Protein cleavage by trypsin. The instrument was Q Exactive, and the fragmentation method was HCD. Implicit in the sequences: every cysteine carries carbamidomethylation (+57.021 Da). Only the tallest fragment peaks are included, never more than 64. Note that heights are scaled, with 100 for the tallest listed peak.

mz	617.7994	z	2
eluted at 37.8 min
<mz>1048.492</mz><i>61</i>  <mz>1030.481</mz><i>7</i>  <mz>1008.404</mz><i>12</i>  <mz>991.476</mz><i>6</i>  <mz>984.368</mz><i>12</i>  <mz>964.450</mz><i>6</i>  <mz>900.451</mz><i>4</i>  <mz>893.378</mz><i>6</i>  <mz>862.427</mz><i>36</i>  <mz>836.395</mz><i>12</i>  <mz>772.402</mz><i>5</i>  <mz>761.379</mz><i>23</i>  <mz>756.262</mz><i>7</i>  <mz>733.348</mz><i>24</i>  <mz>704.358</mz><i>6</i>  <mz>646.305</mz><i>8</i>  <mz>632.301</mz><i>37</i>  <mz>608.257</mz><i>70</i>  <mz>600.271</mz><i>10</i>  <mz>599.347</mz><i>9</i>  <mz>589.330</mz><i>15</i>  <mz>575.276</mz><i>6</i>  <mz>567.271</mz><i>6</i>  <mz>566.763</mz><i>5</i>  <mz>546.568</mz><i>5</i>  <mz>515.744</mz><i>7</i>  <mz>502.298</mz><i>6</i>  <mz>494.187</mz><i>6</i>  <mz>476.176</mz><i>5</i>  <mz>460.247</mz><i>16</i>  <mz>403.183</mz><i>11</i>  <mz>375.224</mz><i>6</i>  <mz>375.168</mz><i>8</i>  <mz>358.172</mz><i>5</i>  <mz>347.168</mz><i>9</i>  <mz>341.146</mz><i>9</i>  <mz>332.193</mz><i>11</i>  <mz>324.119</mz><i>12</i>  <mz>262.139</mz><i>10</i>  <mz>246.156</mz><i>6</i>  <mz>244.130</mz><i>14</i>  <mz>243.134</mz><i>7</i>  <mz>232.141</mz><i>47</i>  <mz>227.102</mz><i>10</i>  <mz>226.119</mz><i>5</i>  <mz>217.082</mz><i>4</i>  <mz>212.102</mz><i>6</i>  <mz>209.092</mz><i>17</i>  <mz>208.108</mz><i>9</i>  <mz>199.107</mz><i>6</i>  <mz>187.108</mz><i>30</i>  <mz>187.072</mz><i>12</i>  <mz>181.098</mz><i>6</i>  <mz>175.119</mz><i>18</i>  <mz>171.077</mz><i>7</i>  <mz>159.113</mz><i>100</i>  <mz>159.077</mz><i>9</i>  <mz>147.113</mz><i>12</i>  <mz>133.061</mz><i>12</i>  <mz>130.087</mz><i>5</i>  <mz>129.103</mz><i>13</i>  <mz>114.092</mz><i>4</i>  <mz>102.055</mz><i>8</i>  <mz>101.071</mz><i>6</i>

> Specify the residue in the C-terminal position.
Residue: lysine (K).

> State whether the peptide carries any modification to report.
No, none to report.

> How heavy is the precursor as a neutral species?
It comes to 1233.584 Da, via (m/z − 1.00728) × 2.

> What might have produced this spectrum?
SVGETGDSGLGQK
Posterior probability: 99%

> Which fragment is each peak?
147.11 = y1+ | 332.19 = y3+ | 502.30 = y5+ | 589.33 = y6+ | 704.36 = y7+ | 761.38 = y8+ | 862.43 = y9+ | 991.48 = y10+ | 1048.49 = y11+ | 187.11 = b2+ | 244.13 = b3+ | 129.10 = y1-H2O+ | 130.09 = y1-NH3+ | 1030.48 = y11-H2O+ | 515.74 = y11-H2O++ | 226.12 = b3-H2O+ | 159.11 = a2+ | 101.07 = Imm-Q | 102.06 = Imm-E

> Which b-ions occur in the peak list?
b2 and b3.